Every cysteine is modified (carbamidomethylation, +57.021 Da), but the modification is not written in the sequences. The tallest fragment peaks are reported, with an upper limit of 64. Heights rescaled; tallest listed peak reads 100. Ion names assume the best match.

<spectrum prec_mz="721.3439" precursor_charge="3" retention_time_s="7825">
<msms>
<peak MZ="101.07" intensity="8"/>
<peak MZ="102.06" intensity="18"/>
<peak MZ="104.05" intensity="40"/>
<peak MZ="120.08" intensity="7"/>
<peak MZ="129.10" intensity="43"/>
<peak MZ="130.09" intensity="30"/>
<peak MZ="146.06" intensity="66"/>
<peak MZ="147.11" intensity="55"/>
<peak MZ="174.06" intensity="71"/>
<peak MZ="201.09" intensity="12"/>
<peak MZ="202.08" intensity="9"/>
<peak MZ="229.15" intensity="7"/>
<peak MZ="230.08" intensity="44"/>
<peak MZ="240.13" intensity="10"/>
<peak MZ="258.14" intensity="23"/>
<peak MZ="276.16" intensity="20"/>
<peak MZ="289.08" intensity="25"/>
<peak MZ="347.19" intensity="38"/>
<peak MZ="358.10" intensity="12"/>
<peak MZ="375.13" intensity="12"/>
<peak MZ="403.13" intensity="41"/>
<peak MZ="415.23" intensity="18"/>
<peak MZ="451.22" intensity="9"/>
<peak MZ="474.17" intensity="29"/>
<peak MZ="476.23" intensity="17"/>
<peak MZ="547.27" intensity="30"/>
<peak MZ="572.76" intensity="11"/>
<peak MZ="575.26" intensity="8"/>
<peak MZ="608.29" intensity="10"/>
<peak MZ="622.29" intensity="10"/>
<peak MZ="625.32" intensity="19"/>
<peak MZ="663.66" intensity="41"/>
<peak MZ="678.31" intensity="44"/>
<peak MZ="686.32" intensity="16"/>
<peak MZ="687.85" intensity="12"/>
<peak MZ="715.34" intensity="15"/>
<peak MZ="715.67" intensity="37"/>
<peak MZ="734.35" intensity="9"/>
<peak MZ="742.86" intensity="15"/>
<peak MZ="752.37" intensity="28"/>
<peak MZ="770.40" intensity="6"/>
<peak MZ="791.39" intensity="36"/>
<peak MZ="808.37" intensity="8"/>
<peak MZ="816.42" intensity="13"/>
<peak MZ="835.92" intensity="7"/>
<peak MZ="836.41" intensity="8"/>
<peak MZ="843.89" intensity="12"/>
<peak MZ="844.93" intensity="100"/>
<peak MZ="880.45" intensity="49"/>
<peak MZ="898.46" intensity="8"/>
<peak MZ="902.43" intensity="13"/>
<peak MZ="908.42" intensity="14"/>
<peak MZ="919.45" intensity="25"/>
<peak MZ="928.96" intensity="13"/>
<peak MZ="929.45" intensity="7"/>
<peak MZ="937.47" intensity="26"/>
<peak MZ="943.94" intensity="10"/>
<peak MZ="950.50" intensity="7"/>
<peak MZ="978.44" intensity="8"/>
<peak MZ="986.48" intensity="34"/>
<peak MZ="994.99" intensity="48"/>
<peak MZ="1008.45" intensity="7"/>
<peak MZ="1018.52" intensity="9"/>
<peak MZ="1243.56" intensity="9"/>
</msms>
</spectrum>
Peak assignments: 147.11 y_1 +K; 276.16 y_2 +E; 347.19 y_3 +A; 476.23 y_4 +E; 547.27 y_5 +A; 678.31 y_6 +M; 791.39 y_7 +L; 919.45 y_8 +Q; 1018.52 y_9 +V; 687.85 y_12^2+ +REA; 752.37 y_13^2+ +E; 816.42 y_14^2+ +K; 844.93 y_15^2+ +G; 880.45 y_16^2+ +A; 937.47 y_17^2+ +N; 625.32 y_17^3+; 994.99 y_18^2+ +D; 663.66 y_18^3+; 174.06 b_1 +(+42.01)-M; 289.08 b_2 +D; 403.13 b_3 +N; 474.17 b_4 +A; 572.76 b_10^2+; 1243.56 b_11 +V; 622.29 b_11^2+; 686.32 b_12^2+ +Q; 742.86 b_13^2+ +L; 808.37 b_14^2+ +M; 843.89 b_15^2+ +A; 908.42 b_16^2+ +E; 943.94 b_17^2+ +A; 129.10 y_1-18; 130.09 y_1-17; 258.14 y_2-18; 902.43 y_8-17; 451.22 y_8-18^2+; 928.96 y_17-17^2+; 986.48 y_18-17^2+; 734.35 b_13-17^2+; 146.06 a_1; 375.13 a_3; 715.34 prec-18^3+; 715.67 prec-17^3+; 201.09 internal-EA; 202.08 internal-DN-28; 230.08 internal-DN; 101.07 immonium Q; 102.06 immonium E; 104.05 immonium M
Ranking: {"(+42.01)-MDNAGKEREAVQLMAEAEK": "secure"}
Molecular formula: C88H148N26O33S2; Calculated mass: 2161.0144 Da; Mass error: -2.1 ppm; Intensity explained: 91%; Bond coverage: 16 of 18; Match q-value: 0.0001; Protein match: Beta-soluble NSF attachment protein (NAPB, Q9H115); Observed mass: 2161.010 Da

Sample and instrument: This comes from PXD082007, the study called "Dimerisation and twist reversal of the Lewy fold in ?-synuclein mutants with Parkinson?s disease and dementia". Organism of origin: Homo sapiens. enzyme=trypsin. Fragment ions were generated by HCD.